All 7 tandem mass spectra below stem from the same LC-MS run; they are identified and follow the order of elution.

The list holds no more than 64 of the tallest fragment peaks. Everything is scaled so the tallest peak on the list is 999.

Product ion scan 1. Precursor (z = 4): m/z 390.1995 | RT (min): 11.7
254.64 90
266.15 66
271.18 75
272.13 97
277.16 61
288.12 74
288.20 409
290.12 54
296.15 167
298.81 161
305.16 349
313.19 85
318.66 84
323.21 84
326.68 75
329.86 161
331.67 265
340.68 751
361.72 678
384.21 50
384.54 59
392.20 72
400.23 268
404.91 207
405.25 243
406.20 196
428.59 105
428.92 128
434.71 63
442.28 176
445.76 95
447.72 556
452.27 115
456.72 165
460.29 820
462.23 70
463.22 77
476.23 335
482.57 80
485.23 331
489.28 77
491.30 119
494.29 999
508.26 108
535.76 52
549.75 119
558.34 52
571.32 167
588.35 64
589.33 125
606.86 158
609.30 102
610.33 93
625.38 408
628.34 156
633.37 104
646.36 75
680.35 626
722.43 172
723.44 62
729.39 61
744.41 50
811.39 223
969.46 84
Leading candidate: VRHDTAMTGEATLR
How sure: high
Could also be: none
Theoretical neutral mass: 1556.7729 Da | Explained intensity: 54% | Backbone bonds with an ion: 8 of 13 | Order taken from the database: V1-D4, A11-T12, L13-R14
Annotation:
y2 +LR	288.20
y4 +AT	460.29
y5 +E	589.33
y6 +G	646.36
b4	508.26
b4++	254.64
b5 +T	609.30
b5++	305.16
b6 +A	680.35
b6++	340.68
b7 +M	811.39
b7++	406.20
b8++ +T	456.72
b9 +G	969.46
b9++	485.23
b10++ +E	549.75
y2-NH3	271.18
y4-H2O	442.28
y5-H2O	571.32
y6-H2O	628.34
y7-H2O	729.39
b5-H2O++	296.15
b6-H2O++	331.67
b8-H2O++	447.72
b9-H2O++	476.23
internal-DTA	288.12
internal-MTG	290.12

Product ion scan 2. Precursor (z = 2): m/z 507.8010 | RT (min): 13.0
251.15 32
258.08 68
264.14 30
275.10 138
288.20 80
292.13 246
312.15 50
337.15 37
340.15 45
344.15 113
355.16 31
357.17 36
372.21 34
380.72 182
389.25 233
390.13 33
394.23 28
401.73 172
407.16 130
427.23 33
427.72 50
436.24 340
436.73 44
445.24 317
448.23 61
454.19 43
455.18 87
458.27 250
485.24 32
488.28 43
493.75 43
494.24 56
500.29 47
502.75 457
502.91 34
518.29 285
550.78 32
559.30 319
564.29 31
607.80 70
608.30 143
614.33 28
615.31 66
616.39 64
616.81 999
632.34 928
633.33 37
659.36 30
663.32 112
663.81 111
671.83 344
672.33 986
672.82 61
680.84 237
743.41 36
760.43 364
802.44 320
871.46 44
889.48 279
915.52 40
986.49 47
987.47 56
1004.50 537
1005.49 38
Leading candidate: VLGEKELAR
How sure: fairly high
Could also be: none
Theoretical neutral mass: 1013.5869 Da | Explained intensity: 9% | Backbone bonds with an ion: 4 of 8 | Order taken from the database: G3-E4, E6-R9
Annotation:
y4	488.28
y5 +K	616.39
y7 +GE	802.44
y7++	401.73
y8 +L	915.52
y8++	458.27
Apparently also in the isolation window: YQDIDEKNETLR, charge 3, m/z 508.58; its peaks: y2 288.20, b2 292.13, y3 389.25, b3 407.16, y4 518.29, y5 632.34, y6 760.43, y7 889.48, y8 1004.50

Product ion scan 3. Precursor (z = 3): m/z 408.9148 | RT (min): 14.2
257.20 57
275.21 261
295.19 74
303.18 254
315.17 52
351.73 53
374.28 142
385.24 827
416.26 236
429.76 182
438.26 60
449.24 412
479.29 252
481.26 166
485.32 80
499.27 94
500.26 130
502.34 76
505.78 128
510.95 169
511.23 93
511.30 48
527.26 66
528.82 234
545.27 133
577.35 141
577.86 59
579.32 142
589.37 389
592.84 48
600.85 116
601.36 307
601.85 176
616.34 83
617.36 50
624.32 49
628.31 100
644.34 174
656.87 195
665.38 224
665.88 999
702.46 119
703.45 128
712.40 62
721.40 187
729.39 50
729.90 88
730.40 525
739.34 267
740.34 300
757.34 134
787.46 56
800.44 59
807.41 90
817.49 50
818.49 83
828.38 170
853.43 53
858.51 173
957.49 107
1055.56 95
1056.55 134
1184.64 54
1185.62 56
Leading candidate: APVVAQDKGVLK
How sure: fairly high
Could also be: none
Theoretical neutral mass: 1223.7238 Da | Explained intensity: 18% | Backbone bonds with an ion: 5 of 11 | Order taken from the database: Q6-K12
Annotation:
y7	787.46
y8 +A	858.51
y8++	429.76
y9++ +V	479.29
y10++ +V	528.82
y11++ +P	577.35
y7-H2O++	385.24
Apparently also in the isolation window: ERATSVYLAGR, charge 3, m/z 408.22; its peaks: y3 303.18, y4 416.26, b5 545.27, y5 579.32, b6 644.34, b7 807.41

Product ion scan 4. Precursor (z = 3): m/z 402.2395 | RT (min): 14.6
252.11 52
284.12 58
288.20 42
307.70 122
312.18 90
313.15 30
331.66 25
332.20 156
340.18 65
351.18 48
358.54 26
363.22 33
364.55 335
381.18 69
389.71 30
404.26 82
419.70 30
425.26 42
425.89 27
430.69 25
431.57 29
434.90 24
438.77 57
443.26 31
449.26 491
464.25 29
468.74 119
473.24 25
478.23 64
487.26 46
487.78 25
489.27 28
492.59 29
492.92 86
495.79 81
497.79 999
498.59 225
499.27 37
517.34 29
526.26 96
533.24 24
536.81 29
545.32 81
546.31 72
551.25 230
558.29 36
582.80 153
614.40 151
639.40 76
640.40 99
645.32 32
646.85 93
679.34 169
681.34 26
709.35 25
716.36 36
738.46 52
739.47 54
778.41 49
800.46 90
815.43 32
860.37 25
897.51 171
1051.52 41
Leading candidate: LPPPGEPLTKR
How sure: high
Could also be: none
Theoretical neutral mass: 1203.6976 Da | Explained intensity: 51% | Backbone bonds with an ion: 7 of 10 | Order taken from the database: G5-E6, T9-R11
Annotation:
y3 +TKR	404.26
y4 +L	517.34
y5 +P	614.40
y5++	307.70
y7 +GE	800.46
y8 +P	897.51
y8++	449.26
y9++ +P	497.79
y9+++	332.20
y10++ +P	546.31
y10+++	364.55
y6-H2O++	363.22
y9-NH3++	489.27
internal-PGE	284.12
internal-PPGE	381.18
internal-PPPGE	478.23
Apparently also in the isolation window: LSNKIDSAVKGEMSK, charge 4, m/z 402.47; its peaks: b4 443.26, y5 551.25, y6 679.34, y7 778.41

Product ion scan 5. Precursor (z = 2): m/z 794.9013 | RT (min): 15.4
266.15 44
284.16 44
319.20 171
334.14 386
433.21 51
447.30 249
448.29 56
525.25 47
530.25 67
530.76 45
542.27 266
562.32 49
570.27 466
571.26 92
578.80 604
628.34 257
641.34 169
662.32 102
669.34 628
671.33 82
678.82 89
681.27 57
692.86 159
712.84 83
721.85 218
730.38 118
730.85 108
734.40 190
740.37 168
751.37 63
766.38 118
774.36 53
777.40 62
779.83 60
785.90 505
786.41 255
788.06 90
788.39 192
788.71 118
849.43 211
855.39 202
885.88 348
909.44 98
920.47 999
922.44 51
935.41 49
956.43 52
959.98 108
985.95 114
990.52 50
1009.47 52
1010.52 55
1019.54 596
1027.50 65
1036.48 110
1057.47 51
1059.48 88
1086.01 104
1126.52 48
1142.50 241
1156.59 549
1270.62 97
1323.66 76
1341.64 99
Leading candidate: GFEVHVADTADKATK
How sure: high
Could also be: none
Theoretical neutral mass: 1587.7893 Da | Explained intensity: 74% | Backbone bonds with an ion: 14 of 14 | Order taken from the database: none
Annotation:
y3 +ATK	319.20
y4 +K	447.30
y5 +D	562.32
y7 +TA	734.40
y8 +D	849.43
y9 +A	920.47
y10 +V	1019.54
y11 +H	1156.59
y11++	578.80
y12++ +V	628.34
y13++ +E	692.86
y14++ +F	766.38
b3 +GFE	334.14
b4 +V	433.21
b5 +H	570.27
b6 +V	669.34
b7 +A	740.37
b8 +D	855.39
b9 +T	956.43
b10 +A	1027.50
b11 +D	1142.50
b12 +K	1270.62
b13 +A	1341.64
b13++	671.33
b14++ +T	721.85
b10-H2O	1009.47
b13-H2O	1323.66
b13-H2O++	662.32
b14-H2O++	712.84
a5	542.27
a6	641.34
prec-H2O++	785.90

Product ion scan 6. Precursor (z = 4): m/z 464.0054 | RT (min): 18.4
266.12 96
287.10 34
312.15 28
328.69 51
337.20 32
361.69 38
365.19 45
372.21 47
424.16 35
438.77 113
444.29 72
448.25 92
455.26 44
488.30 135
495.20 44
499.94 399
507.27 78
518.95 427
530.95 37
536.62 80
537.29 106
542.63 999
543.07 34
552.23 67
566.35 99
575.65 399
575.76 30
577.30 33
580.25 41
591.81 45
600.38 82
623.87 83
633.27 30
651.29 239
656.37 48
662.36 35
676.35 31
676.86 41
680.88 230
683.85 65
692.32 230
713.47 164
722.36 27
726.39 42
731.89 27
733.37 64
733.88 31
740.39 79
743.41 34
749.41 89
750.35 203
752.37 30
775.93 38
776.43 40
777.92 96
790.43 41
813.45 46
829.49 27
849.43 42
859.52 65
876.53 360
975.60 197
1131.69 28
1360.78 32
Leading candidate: GAVAGHNDGVVYIRPSIK
How sure: high
Could also be: none
Theoretical neutral mass: 1851.9955 Da | Explained intensity: 63% | Backbone bonds with an ion: 12 of 17 | Order taken from the database: G1-A2, G9-V10, P15-K18
Annotation:
y4	444.29
y5 +R	600.38
y6 +I	713.47
y7 +Y	876.53
y7++	438.77
y8 +V	975.60
y8++	488.30
y10 +GV	1131.69
y10++	566.35
y11++ +D	623.87
y12++ +N	680.88
y13++ +H	749.41
y13+++	499.94
y14++ +G	777.92
y14+++	518.95
y15++ +A	813.45
y15+++	542.63
y16+++ +V	575.65
internal-AGH	266.12
internal-NDG	287.10
internal-VAGH	365.19
internal-GHND	424.16

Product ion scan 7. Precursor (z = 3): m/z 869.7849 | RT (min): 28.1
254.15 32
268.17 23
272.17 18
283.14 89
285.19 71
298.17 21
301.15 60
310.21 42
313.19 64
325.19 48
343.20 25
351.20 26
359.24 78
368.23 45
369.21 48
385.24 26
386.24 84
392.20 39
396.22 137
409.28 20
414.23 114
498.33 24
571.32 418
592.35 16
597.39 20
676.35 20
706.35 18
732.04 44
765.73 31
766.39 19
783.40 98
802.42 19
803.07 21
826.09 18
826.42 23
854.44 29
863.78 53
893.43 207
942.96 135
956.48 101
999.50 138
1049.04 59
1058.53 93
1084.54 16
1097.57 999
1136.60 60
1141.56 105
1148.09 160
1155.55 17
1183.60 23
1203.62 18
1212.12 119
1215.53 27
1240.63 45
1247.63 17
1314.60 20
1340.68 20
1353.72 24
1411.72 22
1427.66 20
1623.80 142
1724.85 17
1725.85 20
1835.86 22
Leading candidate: LAGATPVIVPTREEDGFAPDPDAIR
How sure: high
Could also be: none
Theoretical neutral mass: 2606.3340 Da | Explained intensity: 73% | Backbone bonds with an ion: 14 of 24 | Order taken from the database: P10-D15, G16-F17, P19-D20, P21-D22, A23-R25
Annotation:
y3 +AIR	359.24
y5 +PD	571.32
y7 +PD	783.40
y7++	392.20
y8 +A	854.44
y10 +GF	1058.53
y16++	893.43
y17++ +V	942.96
y18++ +I	999.50
y19++ +V	1049.04
y20++ +P	1097.57
y21++ +T	1148.09
y22++ +A	1183.60
y23++ +G	1212.12
y24++ +A	1247.63
b4	313.19
b5 +T	414.23
y11-H2O	1155.55
b5-H2O	396.22
b7-H2O	592.35
a4	285.19
a5	386.24
prec-H2O+++	863.78
internal-TPV	298.17
internal-AGAT	301.15
internal-PVI	310.21
internal-ATPV	369.21
internal-PVIV	409.28

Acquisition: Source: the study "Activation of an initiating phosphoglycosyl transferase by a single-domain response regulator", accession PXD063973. The sample comes from Myxococcus xanthus DK 1622. Sample details: strain: DK1622 background; material: cells. The protease used was trypsin. Fragment spectra were generated by HCD and measured on Orbitrap Exploris 480.